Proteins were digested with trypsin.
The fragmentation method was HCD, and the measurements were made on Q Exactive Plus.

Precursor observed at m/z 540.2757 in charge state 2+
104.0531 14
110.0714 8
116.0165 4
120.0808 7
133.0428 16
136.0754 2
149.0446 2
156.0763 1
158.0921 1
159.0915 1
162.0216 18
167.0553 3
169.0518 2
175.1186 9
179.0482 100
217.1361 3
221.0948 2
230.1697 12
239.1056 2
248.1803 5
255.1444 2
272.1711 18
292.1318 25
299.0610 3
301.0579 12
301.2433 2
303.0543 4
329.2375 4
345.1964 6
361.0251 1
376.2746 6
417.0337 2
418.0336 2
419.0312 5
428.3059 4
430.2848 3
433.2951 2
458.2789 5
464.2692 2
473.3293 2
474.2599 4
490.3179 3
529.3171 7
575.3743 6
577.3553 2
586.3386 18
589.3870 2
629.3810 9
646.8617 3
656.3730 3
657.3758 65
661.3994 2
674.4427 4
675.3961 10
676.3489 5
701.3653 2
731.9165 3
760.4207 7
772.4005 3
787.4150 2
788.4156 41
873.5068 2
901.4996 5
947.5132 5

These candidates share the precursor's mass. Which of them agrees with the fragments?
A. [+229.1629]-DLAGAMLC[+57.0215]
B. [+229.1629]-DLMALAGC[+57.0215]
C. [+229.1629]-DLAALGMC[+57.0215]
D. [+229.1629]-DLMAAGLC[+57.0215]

A, peptide [+229.1629]-DLAGAMLC[+57.0215].

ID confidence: 99%
Peak assignments:
  104.0531 imm(M)
  133.0428 imm(C(cam))
  179.0482 y1+
  230.1697 tag ion
  292.1318 y2+
  345.1964 b1+
  430.2848 a2+
  458.2789 b2+
  529.3171 b3+
  586.3386 b4+
  629.3810 a5+
  657.3758 b5+
  760.4207 a6+
  788.4156 b6+
  873.5068 a7+
  901.4996 b7+